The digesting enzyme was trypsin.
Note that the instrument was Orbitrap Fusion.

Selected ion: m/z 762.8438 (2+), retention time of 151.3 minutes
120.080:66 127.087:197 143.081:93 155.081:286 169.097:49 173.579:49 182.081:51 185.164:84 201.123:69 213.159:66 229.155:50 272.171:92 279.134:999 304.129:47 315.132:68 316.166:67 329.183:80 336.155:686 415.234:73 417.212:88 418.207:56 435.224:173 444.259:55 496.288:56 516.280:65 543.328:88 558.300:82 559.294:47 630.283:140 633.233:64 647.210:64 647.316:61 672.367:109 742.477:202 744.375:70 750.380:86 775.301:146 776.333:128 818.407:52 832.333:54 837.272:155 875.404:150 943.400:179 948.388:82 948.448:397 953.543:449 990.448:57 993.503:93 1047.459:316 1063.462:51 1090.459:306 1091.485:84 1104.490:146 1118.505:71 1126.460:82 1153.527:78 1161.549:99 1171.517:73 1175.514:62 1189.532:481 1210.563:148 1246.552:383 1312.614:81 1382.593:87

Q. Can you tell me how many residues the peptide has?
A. It has 15 residues.

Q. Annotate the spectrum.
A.
182.081  y(1)
279.134  y(2)
336.155  y(3)
435.224  y(4)
750.380  y(7)
993.503  y(9)
1153.527  y(10)
1210.563  y(11)
1382.593  y(13)
143.081  b(2)
315.132  b(4)
647.210  b(7)
775.301  b(8)
943.400  b(10)
1090.459  b(11)
1189.532  b(12)
1246.552  b(13)
417.212  y(4)-H2O
1171.517  b(12)-H2O
127.087  int GP-CO
155.081  int GP
169.097  int PA
316.166  int PAF
415.234  int PAFV
444.259  int KPAF
120.080  imm F

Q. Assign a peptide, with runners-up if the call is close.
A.
1) AAGDGC(+57.02)DKPAFVGPY | 99%

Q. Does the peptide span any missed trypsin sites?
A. Missed sites: 0.

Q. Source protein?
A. Collagen-binding protein (APY09_01950, A0A0V8RYJ2), residues 442 to 456 (shared; other genes: 1).

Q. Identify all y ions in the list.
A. y1, y2, y3, y4, y7, y9, y10, y11 and y13.

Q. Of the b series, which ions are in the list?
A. b2, b4, b7, b8, b10, b11, b12 and b13.